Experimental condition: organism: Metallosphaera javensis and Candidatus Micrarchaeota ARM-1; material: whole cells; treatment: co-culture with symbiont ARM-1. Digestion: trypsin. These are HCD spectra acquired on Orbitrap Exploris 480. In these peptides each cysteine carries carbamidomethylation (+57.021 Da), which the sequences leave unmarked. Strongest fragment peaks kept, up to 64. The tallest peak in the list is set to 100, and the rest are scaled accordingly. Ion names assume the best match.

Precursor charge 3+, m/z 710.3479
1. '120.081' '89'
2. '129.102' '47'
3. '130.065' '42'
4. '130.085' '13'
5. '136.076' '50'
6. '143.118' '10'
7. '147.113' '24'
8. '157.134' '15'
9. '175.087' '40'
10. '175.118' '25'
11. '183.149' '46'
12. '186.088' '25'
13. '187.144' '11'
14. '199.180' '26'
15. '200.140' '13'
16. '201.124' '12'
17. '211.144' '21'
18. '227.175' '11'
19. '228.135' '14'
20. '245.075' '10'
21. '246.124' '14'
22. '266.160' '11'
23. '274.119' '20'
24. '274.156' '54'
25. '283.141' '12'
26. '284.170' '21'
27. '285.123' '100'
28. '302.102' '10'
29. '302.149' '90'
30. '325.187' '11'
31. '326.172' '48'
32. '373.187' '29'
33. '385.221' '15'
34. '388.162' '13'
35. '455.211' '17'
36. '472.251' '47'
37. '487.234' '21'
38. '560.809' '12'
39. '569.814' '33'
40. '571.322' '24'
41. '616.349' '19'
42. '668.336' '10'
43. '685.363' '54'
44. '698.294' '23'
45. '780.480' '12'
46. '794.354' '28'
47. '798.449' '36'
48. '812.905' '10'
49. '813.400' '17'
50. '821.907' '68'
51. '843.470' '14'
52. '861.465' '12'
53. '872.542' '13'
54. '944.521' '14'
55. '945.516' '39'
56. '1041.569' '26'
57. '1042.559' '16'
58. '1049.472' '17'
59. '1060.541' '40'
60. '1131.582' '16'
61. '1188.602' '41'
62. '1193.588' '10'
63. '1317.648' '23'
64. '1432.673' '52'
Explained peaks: 120.081 [imm F] | 821.907 [y15(2+)] | 685.363 [y6] | 1432.673 [y13] | 326.172 [internal-PLD] | 472.251 [y4] | 129.102 [y1-H2O] | 1188.602 [y11] | 1060.541 [y9] | 945.516 [y8] | 798.449 [y7] | 373.187 [b3] | 571.322 [y5] | 147.113 [y1] | 1317.648 [y12] | 284.170 [y2] | 487.234 [b4] | 813.400 [y15-NH3(2+)] | 455.211 [internal-PLDE] | 1131.582 [y10] | 385.221 [y3] | 388.162 [internal-WSN] | 130.085 [y1-NH3] | 325.187 [internal-NPL] | 266.160 [y2-H2O] | 668.336 [y6-NH3] | 812.905 [y15-H2O(2+)]
Ranking: {"VWSNPLDEGADFLNVSTHK": "99%"}
Modified residues: none
Elemental formula: C95H141N25O31
Precursor error: -0.3 ppm
Share of listed intensity explained: 48%
Bonds covered: 15 of 18